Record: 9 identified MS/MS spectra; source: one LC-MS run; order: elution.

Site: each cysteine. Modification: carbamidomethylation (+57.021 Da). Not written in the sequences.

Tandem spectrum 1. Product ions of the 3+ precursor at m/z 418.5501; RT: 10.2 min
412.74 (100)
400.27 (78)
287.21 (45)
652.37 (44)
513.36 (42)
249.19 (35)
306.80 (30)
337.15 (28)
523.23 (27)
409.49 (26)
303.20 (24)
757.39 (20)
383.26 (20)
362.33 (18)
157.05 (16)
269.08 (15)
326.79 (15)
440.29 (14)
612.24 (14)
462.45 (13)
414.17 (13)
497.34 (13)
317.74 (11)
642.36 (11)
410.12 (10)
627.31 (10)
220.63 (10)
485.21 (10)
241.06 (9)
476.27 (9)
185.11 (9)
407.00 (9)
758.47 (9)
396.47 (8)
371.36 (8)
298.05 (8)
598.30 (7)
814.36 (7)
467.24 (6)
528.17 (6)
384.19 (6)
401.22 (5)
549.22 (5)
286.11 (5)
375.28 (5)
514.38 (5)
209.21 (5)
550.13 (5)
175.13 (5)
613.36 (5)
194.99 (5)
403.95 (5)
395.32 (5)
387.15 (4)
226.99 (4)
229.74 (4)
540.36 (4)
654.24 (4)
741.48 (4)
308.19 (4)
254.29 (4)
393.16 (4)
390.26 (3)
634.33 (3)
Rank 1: RLSGVEDGHQR
How sure: near certain, 99%
Bond coverage: 8 of 10
Species: Homo sapiens
Termini: one end was not made by the enzyme
Ions assigned: 157.05 (y1-H2O); 175.13 (y1); 220.63 (y3²⁺); 249.19 (y4²⁺); 303.20 (y2); 306.80 (y5²⁺); 362.33 (y6-H2O²⁺); 371.36 (y6²⁺); 412.74 (prec-H2O³⁺); 414.17 (b4); 440.29 (y3); 476.27 (b9²⁺); 497.34 (y4); 513.36 (b5); 514.38 (b5 M+1); 549.22 (y10²⁺); 612.24 (y5); 613.36 (y5 M+1); 642.36 (b6); 741.48 (y6); 757.39 (b7); 758.47 (b7 M+1); 814.36 (b8)

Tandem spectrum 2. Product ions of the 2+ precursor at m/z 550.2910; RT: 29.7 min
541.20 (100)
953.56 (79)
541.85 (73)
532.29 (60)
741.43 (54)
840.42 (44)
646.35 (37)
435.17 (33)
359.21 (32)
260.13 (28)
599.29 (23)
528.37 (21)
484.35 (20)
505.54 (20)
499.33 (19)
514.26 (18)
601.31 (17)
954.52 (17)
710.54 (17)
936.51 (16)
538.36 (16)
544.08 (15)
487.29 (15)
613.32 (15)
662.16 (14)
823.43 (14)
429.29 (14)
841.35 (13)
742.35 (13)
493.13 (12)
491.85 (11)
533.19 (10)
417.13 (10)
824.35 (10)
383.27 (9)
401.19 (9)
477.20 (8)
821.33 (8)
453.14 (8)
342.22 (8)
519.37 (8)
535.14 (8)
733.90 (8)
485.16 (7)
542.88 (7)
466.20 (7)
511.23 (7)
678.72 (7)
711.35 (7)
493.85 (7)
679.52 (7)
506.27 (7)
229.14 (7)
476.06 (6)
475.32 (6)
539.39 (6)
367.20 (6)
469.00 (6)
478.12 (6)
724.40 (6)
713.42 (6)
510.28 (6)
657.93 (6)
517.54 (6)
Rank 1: LEQQNQVLQ
How sure: near certain, 99%
Bond coverage: 5 of 8
Termini: one end was not made by the enzyme
Ions assigned: 260.13 (y2); 342.22 (y3-NH3); 359.21 (y3); 487.29 (y4); 499.33 (b4); 541.20 (prec-H2O²⁺); 601.31 (y5); 613.32 (b5); 713.42 (a6); 724.40 (b6-NH3); 741.43 (b6); 742.35 (b6 M+1); 823.43 (b7-NH3); 840.42 (b7); 841.35 (b7 M+1); 936.51 (b8-NH3); 953.56 (b8); 954.52 (b8 M+1)

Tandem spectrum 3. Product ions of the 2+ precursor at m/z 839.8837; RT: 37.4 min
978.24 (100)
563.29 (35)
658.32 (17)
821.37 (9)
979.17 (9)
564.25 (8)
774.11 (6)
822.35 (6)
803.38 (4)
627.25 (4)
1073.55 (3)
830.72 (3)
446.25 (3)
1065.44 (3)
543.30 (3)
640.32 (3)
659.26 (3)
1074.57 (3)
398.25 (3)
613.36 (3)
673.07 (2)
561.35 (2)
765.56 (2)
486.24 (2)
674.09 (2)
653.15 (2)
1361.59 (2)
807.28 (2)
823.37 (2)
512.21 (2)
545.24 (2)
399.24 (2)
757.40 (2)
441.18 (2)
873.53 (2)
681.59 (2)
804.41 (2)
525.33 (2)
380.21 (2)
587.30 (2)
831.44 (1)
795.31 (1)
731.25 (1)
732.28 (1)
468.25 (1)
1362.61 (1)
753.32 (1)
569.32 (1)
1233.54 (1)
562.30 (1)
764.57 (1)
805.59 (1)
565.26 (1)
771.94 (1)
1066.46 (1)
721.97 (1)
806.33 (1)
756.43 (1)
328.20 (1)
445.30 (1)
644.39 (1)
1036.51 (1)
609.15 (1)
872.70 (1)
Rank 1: CETTIGCKDPAQGQL via the M+1 peak
How sure: very likely, 90%
Bond coverage: 3 of 14
Species: Homo sapiens
Ions assigned: 613.36 (y6); 774.11 (b14²⁺); 1065.44 (b9); 1066.46 (b9 M+1); 1073.55 (y10); 1074.57 (y10 M+1)

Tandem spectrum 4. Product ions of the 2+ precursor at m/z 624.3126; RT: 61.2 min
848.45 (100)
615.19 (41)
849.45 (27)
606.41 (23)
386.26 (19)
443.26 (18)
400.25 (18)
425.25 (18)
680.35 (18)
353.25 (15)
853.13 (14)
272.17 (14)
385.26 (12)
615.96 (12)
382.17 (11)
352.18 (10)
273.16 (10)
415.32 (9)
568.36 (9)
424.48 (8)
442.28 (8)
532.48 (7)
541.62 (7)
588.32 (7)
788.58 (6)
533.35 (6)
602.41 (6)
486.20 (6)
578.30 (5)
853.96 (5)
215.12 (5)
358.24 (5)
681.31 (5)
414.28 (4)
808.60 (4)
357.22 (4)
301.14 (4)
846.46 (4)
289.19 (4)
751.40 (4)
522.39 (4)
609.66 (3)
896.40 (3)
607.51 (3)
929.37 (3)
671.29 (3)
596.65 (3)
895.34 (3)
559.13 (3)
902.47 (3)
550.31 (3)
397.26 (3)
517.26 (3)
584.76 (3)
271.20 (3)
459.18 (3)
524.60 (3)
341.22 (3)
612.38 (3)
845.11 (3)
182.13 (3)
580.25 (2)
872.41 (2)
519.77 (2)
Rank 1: VDGQPAPQLHW
How sure: near certain, 99%
Bond coverage: 5 of 10
Species: Homo sapiens
Termini: one end was not made by the enzyme
Ions assigned: 215.12 (b2); 272.17 (b3); 382.17 (b4-H2O); 400.25 (b4); 517.26 (y9²⁺); 550.31 (b6-H2O); 568.36 (b6); 615.19 (prec-H2O²⁺); 680.35 (y5); 681.31 (y5 M+1); 751.40 (y6); 848.45 (y7); 849.45 (y7 M+1)

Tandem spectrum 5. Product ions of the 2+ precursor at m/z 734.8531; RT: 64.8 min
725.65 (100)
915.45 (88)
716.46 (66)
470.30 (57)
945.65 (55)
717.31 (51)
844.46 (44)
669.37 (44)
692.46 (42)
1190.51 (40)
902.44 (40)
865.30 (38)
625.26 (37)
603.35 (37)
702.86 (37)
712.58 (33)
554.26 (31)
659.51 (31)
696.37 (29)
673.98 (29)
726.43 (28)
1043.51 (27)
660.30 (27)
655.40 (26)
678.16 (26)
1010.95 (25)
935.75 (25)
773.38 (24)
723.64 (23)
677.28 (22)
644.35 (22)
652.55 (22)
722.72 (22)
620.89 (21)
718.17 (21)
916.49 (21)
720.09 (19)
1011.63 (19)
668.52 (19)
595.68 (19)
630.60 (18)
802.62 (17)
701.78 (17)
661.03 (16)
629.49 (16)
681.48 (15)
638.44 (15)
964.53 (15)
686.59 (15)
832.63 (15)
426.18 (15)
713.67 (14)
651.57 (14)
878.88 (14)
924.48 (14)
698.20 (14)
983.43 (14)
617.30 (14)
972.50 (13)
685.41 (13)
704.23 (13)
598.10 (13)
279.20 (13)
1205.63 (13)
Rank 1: IDEKGTEAAGAM(+15.99)FL
How sure: near certain, 99%
Bond coverage: 9 of 13
Species: Homo sapiens
Termini: one end was not made by the enzyme
Ions assigned: 279.20 (y2); 426.18 (y3); 554.26 (y5); 620.89 (y12²⁺); 625.26 (y6); 644.35 (b6); 669.37 (b13²⁺ or y13-H2O²⁺); 696.37 (y7); 725.65 (prec-H2O²⁺); 773.38 (b7); 844.46 (b8); 915.45 (b9); 916.49 (b9 M+1); 972.50 (b10); 983.43 (y10); 1043.51 (b11); 1190.51 (b12)

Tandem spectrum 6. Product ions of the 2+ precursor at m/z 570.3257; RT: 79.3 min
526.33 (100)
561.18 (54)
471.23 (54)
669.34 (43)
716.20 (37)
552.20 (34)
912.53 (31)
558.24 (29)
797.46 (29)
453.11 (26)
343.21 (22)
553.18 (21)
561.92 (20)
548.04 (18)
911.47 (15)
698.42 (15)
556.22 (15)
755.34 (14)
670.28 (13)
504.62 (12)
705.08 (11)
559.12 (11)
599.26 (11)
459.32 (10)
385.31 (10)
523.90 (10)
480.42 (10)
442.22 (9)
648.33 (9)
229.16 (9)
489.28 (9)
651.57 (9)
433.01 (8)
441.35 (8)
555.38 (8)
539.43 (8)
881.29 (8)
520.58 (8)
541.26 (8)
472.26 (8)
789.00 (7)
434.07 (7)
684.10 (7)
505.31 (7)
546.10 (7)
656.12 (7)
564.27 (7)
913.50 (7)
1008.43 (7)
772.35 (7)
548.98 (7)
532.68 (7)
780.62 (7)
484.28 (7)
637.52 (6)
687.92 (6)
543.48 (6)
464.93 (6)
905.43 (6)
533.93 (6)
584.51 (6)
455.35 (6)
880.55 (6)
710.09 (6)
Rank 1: NIDVVDVRPL
How sure: near certain, 99%
Bond coverage: 7 of 9
Species: Homo sapiens
Termini: one end was not made by the enzyme
Ions assigned: 229.16 (y2); 343.21 (b3); 385.31 (y3); 442.22 (b4); 484.28 (y4); 541.26 (b5); 561.18 (prec-H2O²⁺); 599.26 (y5); 698.42 (y6); 755.34 (b7); 797.46 (y7); 911.47 (b8); 912.53 (y8); 913.50 (y8 M+1)

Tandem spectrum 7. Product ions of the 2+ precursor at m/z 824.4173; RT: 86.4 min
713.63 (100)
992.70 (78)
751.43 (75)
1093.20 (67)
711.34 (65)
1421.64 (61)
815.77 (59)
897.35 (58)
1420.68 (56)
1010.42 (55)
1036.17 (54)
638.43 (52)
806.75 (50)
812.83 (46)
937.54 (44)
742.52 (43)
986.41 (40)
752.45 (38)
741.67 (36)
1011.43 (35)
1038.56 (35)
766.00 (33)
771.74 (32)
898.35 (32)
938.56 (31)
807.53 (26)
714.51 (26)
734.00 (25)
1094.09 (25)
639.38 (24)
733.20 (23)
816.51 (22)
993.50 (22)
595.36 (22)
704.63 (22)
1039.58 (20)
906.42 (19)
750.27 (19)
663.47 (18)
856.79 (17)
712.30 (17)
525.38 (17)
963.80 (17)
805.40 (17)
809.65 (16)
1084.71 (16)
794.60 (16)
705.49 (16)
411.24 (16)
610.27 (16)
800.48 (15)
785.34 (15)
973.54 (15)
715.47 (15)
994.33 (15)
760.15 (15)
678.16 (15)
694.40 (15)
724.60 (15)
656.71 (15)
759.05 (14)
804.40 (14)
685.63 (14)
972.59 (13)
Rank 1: KVPAEILAN(+0.98)TSDNAGF
How sure: near certain, 98%
Bond coverage: 6 of 15
Species: Homo sapiens
Ions assigned: 525.38 (b5); 610.27 (y6); 638.43 (b6); 639.38 (b6 M+1); 711.34 (y7); 712.30 (y7 M+1); 751.43 (b7); 752.45 (b7 M+1); 804.40 (b8-H2O); 805.40 (b8-NH3); 815.77 (prec-H2O²⁺); 897.35 (y9); 898.35 (y9 M+1); 937.54 (b9); 938.56 (b9 M+1); 1010.42 (y10); 1011.43 (y10 M+1); 1038.56 (b10); 1039.58 (b10 M+1); 1420.68 (y14); 1421.64 (y14 M+1)

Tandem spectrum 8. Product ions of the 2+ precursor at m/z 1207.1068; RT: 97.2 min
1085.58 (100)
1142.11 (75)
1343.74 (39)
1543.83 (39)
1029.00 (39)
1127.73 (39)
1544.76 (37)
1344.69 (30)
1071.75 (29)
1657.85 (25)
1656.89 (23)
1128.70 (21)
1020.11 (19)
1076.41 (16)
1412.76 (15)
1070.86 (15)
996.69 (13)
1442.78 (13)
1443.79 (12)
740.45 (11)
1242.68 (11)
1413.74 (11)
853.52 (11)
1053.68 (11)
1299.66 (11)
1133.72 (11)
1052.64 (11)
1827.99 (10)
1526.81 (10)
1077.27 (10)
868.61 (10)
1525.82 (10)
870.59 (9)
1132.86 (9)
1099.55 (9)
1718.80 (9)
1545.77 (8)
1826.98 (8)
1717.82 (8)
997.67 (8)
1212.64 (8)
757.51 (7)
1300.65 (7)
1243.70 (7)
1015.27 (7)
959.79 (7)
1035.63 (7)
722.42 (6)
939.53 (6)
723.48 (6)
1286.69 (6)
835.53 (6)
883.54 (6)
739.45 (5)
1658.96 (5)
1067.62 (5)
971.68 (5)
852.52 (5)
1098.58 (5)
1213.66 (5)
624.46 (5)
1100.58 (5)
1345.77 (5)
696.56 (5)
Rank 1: SNQQEGIITVTDMKGN(+0.98)NSHILL
How sure: very likely, 90%
Competing matches: SNQQEGIITVTDMKGNN(+0.98)SHILL (long shot, 5%)
Bond coverage: 10 of 21
Species: Homo sapiens
Ions assigned, assuming the first: 696.56 (y6); 739.45 (b7-H2O); 740.45 (b7-NH3); 757.51 (b7); 852.52 (b8-H2O); 853.52 (b8-NH3); 868.61 (y8); 870.59 (b8); 971.68 (b9); 996.69 (y9); 997.67 (y9 M+1); 1052.64 (b10-H2O); 1053.68 (b10-NH3); 1127.73 (y10); 1128.70 (y10 M+1); 1242.68 (y11); 1243.70 (y11 M+1); 1286.69 (b12); 1343.74 (y12); 1344.69 (y12 M+1); 1442.78 (y13); 1443.79 (y13 M+1); 1525.82 (y14-H2O); 1526.81 (y14-NH3); 1543.83 (y14); 1544.76 (y14 M+1); 1656.89 (y15); 1657.85 (y15 M+1); 1717.82 (b16); 1718.80 (b16 M+1); 1826.98 (y17); 1827.99 (y17 M+1)

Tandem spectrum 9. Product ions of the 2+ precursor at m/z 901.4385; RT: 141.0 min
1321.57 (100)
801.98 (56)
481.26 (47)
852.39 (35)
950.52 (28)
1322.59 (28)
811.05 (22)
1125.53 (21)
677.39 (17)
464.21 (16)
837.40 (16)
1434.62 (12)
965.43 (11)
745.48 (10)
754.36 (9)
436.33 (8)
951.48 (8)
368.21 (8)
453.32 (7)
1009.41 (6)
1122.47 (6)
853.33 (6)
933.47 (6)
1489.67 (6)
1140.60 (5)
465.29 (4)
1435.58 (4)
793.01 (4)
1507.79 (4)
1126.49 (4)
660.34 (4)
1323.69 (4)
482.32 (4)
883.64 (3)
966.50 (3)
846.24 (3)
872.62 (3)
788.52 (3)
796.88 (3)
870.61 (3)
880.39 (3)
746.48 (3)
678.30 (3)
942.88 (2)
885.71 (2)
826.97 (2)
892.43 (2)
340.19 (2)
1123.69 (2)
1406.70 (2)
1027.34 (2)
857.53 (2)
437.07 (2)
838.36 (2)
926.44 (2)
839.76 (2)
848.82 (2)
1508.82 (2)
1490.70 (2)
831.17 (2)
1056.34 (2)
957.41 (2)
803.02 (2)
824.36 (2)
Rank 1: GPNVLPVCLPDN(+0.98)ETLY
How sure: very likely, 85%
Bond coverage: 7 of 15
Species: Homo sapiens
Ions assigned: 340.19 (a4); 368.21 (b4); 453.32 (a5); 464.21 (b5-NH3); 465.29 (b5-NH3 M+1); 481.26 (b5); 482.32 (b5 M+1); 660.34 (b7-NH3); 677.39 (b7); 678.30 (b7 M+1); 837.40 (b8); 838.36 (b8 M+1); 852.39 (y7); 853.33 (y7 M+1); 892.43 (prec-H2O²⁺); 933.47 (b9-NH3); 950.52 (b9); 951.48 (b9 M+1); 965.43 (y8); 966.50 (y8 M+1); 1125.53 (y9); 1126.49 (y9 M+1); 1321.57 (y11); 1322.59 (y11 M+1); 1406.70 (b13); 1434.62 (y12); 1435.58 (y12 M+1); 1489.67 (b14-H2O); 1507.79 (b14); 1508.82 (b14 M+1)

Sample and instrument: The sample is from Homo sapiens. Sample details: method: Orbitrap Fusion Lumos, chymotrypsin digest, CID. Proteins were digested with chymotrypsin. Dissociation method: CID. Fragments were measured at unit resolution, so match them within 0.5 m/z.